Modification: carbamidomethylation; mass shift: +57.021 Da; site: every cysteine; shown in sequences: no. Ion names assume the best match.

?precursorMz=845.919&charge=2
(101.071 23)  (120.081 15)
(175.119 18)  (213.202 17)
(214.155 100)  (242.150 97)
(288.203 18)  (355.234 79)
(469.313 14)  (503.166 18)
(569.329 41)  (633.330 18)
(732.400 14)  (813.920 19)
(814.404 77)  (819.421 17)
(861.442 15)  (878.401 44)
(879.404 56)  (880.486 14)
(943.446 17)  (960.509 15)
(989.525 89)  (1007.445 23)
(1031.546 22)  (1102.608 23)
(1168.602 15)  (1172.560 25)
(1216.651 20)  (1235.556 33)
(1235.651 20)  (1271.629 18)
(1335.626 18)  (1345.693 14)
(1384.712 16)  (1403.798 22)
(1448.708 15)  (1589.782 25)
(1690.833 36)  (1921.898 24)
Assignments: 989.525 -> y(9); 1690.833 -> precursor; 1589.782 -> y(14); 1102.608 -> y(10); 1216.651 -> y(11); 813.920 -> precursor-CH4SO++; 175.119 -> y(1); 819.421 -> y(7); 1345.693 -> y(12)
Interpretation: TPM[+15.9949]ENIGLQ[+0.9840]DSLLSR, probable
PTMs: oxidation on M3 and deamidation on Q9
Molecular formula: C70H119N19O27S
Monoisotopic mass: 1689.8244 Da
Bond coverage: 7 of 14
Source protein: DNA replication licensing factor MCM3 (MCM3, P25205)
Location: 464-478
Organism: Homo sapiens
Measured neutral mass: 1689.823 Da
Order taken from the database: P2-M3, G7-L8, Q9-S14

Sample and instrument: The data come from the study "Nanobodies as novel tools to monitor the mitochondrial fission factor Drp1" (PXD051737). organism=Homo sapiens. The sample: strain: U2OS; material: cell lysate pull-down (bound fraction); extract: nanotrap immunoprecipitation. The sample was digested using trypsin. The spectra were recorded on Q Exactive HF. Processing: isotope clusters collapsed and converted to charge 1; other peaks left as measured.